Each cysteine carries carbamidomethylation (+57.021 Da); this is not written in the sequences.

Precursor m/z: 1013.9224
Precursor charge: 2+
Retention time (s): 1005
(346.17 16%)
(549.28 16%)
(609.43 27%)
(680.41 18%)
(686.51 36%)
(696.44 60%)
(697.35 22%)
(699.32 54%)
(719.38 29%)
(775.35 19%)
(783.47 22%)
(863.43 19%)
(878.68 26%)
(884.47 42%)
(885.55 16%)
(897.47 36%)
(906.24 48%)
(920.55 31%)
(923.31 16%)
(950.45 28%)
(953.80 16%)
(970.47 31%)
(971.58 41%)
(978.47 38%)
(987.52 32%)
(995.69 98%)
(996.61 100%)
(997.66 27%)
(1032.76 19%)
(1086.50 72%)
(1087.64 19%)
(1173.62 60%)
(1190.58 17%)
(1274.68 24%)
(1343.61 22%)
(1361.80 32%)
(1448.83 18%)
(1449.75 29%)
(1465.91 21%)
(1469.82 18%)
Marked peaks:
609.43  y6
696.44  y7
783.47  y8
884.47  y9
971.58  y10
1086.50  y11
1173.62  y12
1274.68  y13
1361.80  y14
1448.83  y15
775.35  y16 2+
906.24  y18 2+
1343.61  y14-H2O
346.17  b3-H2O
697.35  y7 isotope
885.55  y9 isotope
1087.64  y11 isotope
Peptide: DTFNTSSTSN[+0.9840]STSSSSSNSK (secure, 98%)
Chemical formula: C77H123N23O41
Monoisotopic mass: 2025.8247 Da
Matched intensity: 43%
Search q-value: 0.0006
Species: Bacillus subtilis
Order taken from the database: D1-T2, F3-N4, S15-K20

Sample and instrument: organism=Bacillus subtilis subsp. subtilis str. 168. The sample: strain: 168 trp+; material: cells (intracellular proteins); extract: Lys-C digest; method: LTQ Orbitrap Elite, CID. Fragmentation mode: CID. Fragment m/z values are accurate only to about 0.5.